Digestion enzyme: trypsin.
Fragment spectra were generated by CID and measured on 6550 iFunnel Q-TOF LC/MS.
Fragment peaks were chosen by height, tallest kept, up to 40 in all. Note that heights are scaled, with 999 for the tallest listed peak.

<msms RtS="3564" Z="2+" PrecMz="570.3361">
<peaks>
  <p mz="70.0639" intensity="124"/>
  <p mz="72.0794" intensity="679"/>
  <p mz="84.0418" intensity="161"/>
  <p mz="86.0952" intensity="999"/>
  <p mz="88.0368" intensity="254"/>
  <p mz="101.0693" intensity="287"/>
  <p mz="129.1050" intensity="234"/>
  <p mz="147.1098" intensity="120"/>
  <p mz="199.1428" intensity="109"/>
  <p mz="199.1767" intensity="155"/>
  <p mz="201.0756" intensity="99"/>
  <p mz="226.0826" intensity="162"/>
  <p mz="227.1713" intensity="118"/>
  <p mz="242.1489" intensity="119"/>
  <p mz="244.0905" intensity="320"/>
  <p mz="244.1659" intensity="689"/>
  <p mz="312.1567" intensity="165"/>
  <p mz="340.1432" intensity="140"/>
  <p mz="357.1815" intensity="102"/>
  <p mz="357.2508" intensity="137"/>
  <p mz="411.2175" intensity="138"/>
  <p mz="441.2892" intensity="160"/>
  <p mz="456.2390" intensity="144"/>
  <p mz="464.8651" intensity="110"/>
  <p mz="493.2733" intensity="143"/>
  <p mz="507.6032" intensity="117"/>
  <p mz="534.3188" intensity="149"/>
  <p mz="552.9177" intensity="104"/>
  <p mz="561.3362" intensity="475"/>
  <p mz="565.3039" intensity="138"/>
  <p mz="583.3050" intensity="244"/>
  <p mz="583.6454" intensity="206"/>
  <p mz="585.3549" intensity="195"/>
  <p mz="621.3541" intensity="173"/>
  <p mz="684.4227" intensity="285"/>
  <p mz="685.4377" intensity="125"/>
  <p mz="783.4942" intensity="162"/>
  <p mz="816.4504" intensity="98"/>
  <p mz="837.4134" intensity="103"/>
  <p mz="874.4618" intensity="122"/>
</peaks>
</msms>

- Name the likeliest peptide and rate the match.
  QDIVVVEIPK
How sure: 99%
Could also be: n/a

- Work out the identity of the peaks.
  immonium P (70.0639); immonium V (72.0794); immonium L/I (86.0952); a1 (101.0693); y1 (147.1098); internal-VV (199.1428); b2-H2O (226.0826); b2 (244.0905); y2 (244.1659); b3-NH3 (340.1432); b3 (357.1815); y3 (357.2508); b4 (456.2390); prec-H2O 2+ (561.3362); y5 (585.3549); y6 (684.4227); y7 (783.4942)

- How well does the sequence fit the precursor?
  The deviation from the calculated m/z of 570.3372 is -1.9 ppm.